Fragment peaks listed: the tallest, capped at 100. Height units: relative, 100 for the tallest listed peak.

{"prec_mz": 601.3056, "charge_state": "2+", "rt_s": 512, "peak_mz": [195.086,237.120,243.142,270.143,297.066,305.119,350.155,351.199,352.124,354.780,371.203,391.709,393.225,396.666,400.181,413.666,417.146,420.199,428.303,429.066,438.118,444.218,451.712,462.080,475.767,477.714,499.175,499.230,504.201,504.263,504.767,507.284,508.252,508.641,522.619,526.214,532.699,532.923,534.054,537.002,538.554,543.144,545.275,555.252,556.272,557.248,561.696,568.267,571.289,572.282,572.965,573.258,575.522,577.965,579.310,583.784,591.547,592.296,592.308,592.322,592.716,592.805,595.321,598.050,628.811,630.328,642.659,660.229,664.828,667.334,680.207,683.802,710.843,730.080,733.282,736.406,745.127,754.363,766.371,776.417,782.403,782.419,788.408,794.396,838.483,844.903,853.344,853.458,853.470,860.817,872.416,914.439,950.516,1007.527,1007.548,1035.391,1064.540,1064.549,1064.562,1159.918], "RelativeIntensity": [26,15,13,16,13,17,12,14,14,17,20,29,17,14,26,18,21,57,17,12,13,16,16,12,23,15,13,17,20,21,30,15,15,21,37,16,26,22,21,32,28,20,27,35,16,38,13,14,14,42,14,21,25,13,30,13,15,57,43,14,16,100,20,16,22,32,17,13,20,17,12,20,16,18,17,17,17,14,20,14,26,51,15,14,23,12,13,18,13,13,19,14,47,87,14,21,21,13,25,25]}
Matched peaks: [(592.805, "prec-NH3²⁺"), (1007.527, "y10"), (592.296, "prec-H2O²⁺"), (420.199, "b5"), (782.419, "y7"), (950.516, "y9"), (572.282, "y5"), (555.252, "y5-NH3"), (630.328, "b7"), (391.709, "y7²⁺"), (195.086, "b2"), (504.263, "y10²⁺"), (853.458, "y8"), (1064.549, "y11")]
Shortlist:
1. HGGPAPLPQDRG: secure
PTMs: none
Theoretical neutral mass: 1200.6000 Da
Precursor mass error: -2.8 ppm
Matched intensity: 28%
Bonds covered: 6 of 11
From protein: Sortilin-related receptor (Sorl1, O88307)
Residues: 36-47
Species: Mus musculus
Order not fixed by the main ion series: P6-L7, P8-G12

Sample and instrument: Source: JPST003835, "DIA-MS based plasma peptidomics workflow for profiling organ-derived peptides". The sample was prepared from Mus musculus. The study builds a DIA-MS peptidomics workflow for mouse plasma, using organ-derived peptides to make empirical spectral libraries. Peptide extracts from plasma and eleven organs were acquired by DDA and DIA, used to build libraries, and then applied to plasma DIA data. Sample conditions: material: cerebellum; extract: endogenous peptide extract. The samples were not digested with a protease. Tandem mass spectra were obtained on timsTOF HT.